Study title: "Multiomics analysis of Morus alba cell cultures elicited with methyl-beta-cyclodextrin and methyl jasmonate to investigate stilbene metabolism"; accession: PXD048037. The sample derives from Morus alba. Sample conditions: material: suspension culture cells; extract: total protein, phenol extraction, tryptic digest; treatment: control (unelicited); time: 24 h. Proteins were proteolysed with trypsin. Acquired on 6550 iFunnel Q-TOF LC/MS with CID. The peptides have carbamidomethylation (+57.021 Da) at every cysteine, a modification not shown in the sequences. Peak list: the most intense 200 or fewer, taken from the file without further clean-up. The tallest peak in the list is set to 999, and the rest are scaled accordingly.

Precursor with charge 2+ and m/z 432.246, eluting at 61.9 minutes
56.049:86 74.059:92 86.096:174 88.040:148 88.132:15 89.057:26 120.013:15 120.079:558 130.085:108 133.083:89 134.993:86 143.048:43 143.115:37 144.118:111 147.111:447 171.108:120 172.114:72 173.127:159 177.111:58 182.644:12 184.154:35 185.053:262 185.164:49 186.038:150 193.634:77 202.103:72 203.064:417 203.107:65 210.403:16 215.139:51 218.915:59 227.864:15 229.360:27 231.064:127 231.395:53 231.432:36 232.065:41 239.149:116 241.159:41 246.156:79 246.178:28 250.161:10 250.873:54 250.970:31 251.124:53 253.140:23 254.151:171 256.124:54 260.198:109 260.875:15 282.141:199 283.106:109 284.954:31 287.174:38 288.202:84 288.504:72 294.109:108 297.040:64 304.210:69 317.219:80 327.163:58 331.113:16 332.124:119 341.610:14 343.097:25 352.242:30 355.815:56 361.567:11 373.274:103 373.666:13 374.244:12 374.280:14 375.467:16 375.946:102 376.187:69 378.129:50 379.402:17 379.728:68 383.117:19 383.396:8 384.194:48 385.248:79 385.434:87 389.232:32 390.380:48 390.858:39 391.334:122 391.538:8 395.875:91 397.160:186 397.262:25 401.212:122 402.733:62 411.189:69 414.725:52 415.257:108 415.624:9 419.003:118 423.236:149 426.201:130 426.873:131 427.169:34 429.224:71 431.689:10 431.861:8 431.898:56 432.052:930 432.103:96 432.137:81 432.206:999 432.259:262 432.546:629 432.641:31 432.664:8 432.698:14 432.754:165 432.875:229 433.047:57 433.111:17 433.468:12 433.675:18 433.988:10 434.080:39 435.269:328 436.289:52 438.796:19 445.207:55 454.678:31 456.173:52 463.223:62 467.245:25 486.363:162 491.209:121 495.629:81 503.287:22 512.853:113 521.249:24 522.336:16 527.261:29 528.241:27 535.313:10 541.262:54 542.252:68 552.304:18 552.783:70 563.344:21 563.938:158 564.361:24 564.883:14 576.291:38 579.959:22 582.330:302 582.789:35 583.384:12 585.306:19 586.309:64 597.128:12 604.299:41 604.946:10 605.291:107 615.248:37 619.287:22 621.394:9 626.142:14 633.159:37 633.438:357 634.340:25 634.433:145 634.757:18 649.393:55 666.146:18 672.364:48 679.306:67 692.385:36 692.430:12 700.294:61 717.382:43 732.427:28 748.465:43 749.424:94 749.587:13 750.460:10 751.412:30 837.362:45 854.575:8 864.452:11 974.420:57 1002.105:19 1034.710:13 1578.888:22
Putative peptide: DDFLLIK
Conf.: 99%
Mods: none
Formula: C41H66N8O12
Matched intensity: 22%
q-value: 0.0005
Source protein: 60S ribosomal protein L3 (L484_004471, W9S5Y9)
Order taken from the database: none
Ion assignments: 147.111 [y1], 260.198 [y2], 373.274 [y3], 486.363 [y4], 633.438 [y5], 317.219 [y5++], 748.465 [y6], 231.064 [b2], 378.129 [b3], 491.209 [b4], 604.299 [b5], 717.382 [b6], 130.085 [y1-NH3], 88.040 [a1], 203.064 [a2], 423.236 [p-H2O++], 374.244 [internal-FLL], 376.187 [internal-DFL], 86.096 [imm L/I], 120.079 [imm F], 232.065 [b2 M+1], 374.280 [y3 M+1]